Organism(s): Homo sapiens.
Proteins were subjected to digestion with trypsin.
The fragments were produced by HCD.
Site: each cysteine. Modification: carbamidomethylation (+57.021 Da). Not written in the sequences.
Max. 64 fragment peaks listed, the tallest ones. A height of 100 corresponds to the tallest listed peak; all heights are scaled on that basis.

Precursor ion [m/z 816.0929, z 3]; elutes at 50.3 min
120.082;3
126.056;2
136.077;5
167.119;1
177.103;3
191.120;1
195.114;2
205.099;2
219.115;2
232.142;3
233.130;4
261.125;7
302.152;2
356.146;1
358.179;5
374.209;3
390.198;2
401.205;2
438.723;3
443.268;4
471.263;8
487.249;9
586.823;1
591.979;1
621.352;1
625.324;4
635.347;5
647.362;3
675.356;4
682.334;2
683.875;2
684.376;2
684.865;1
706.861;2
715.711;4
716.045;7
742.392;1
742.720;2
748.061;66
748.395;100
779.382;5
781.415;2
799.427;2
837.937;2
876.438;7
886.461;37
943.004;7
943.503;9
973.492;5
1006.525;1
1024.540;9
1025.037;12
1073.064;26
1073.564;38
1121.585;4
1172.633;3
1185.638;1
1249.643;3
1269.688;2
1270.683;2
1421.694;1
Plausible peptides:
* GFPPYLPPRPGFFPPPPHSEGR (95%)
Modified residues: none | Elemental formula: C119H164N30O27 | Monoisotopic mass: 2445.2382 Da | Precursor error: +7.6 ppm | Bonds covered: 12 of 21 | Source protein: Melanoma inhibitory activity protein 2 (MIA2, Q96PC5) | Protein's organism: Homo sapiens | Stretches of unproven order: G1-F2, P8-R9, P10-F13, P17-E20, G21-R22
Assignments:
120.08 immonium F
136.08 immonium Y
177.10 a2
205.10 b2
232.14 y2
302.15 b3
358.18 int(PPY)
374.21 int(PYL)
390.20 y7++
438.72 y8++
471.26 int(PPYL)
487.25 y9++
647.36 a6
675.36 b6
682.33 y6
715.71 y19+++
716.05 y19+++ isotope
748.06 y20+++
748.40 y20+++ isotope
779.38 y7
837.94 y15++
876.44 y8
886.46 y16++
943.00 y17++
943.50 y17++ isotope
973.49 y9
1024.54 y18++
1025.04 y18++ isotope
1073.06 y19++
1073.56 y19++ isotope
1121.59 y20++
1421.69 y13